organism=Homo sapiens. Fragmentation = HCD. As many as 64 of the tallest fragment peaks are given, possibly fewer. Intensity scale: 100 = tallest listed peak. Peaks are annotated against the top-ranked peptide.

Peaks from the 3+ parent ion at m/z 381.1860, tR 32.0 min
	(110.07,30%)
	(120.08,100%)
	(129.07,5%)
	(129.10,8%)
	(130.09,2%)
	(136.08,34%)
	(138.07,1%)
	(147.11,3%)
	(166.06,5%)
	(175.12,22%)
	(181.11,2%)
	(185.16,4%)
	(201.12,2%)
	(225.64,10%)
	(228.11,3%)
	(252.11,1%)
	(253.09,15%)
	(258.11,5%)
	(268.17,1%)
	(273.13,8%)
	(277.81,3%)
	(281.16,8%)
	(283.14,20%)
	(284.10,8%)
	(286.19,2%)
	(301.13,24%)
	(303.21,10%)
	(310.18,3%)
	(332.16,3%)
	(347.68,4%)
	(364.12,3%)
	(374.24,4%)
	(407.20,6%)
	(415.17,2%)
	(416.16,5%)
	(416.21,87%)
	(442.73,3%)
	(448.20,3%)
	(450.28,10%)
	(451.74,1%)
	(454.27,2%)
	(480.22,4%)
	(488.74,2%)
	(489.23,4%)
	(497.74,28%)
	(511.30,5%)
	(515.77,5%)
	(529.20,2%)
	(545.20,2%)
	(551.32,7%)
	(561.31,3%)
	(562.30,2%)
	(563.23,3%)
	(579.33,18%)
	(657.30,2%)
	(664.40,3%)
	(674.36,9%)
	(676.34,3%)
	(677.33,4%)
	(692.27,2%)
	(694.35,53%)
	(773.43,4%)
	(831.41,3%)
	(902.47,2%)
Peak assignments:
175.12 y(1) +R
303.21 y(2) +K
450.28 y(3) +F
225.64 y(3)++
579.33 y(4) +E
694.35 y(5) +D
347.68 y(5)++
831.41 y(6) +H
416.21 y(6)++
277.81 y(6)+++
497.74 y(7)++ +Y
332.16 y(7)+++
448.20 b(3) +FYH
563.23 b(4) +D
692.27 b(5) +E
286.19 y(2)-NH3
561.31 y(4)-H2O
281.16 y(4)-H2O++
676.34 y(5)-H2O
677.33 y(5)-NH3
407.20 y(6)-H2O++
488.74 y(7)-H2O++
489.23 y(7)-NH3++
283.14 a(2)
253.09 HD internal
273.13 YH-CO internal
301.13 YH internal
416.16 YHD internal
545.20 YHDE internal
110.07 H immonium
120.08 F immonium
136.08 Y immonium
Best hit: FYHDEFKR - 0.99
Precursor error: +0.8 ppm
Intensity explained: 82%
Source protein: Gigaxonin (GAN, Q9H2C0)
Taxon: Homo sapiens
Order taken from the database: none